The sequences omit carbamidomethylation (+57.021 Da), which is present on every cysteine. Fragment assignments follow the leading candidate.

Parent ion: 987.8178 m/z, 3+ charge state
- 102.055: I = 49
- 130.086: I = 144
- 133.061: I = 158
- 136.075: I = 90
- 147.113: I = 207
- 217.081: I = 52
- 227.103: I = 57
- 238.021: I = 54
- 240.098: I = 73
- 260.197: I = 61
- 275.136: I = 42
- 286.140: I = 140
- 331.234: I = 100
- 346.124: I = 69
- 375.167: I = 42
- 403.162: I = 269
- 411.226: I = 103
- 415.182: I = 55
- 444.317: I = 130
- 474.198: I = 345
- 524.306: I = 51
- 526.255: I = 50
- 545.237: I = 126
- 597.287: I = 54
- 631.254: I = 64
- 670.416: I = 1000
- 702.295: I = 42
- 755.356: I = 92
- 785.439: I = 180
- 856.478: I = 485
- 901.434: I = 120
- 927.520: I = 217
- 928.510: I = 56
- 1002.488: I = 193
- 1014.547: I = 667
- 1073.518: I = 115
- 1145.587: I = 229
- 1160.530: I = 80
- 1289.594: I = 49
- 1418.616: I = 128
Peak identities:
y1 +K	147.11
y2 +I	260.20
y3 +A	331.23
y4 +L	444.32
y6 +PE	670.42
y7 +D	785.44
y8 +A	856.48
y9 +A	927.52
y10 +S	1014.55
y11 +M	1145.59
b2 +(pyro)-QQ	240.10
b3 +Y	403.16
b4 +A	474.20
b5 +A	545.24
b8 +DKL	901.43
b9 +T	1002.49
b10 +A	1073.52
b12 +SE	1289.59
y1-17	130.09
a3	375.17
int(SE)	217.08
int(PE)	227.10
int(LGD)	286.14
int(SEE)	346.12
int(PELA)	411.23
int(ELGD)	415.18
int(PELAI)	524.31
imm E	102.06
imm Y	136.08
First choice: (pyro)-QQYAADKLTASEELGDLMSAADPELAIK (confidence 99%)
Modified residues: cyclisation to pyroglutamate on the N-terminus
Molecular formula: C128H205N31O47S
Calculated mass: 2960.4325 Da
Precursor error: -0.3 ppm
Matched intensity: 87%
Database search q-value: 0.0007

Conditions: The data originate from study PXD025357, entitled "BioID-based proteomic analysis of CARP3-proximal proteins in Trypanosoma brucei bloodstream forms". The specimen is from Trypanosoma brucei. Experimental condition: material: cells; time: bloodstream form. Enzymatic digestion was performed using trypsin. Source instrument: Q Exactive. Multiply charged fragments may be listed at their singly charged m/z, since the data were charge-deconvoluted.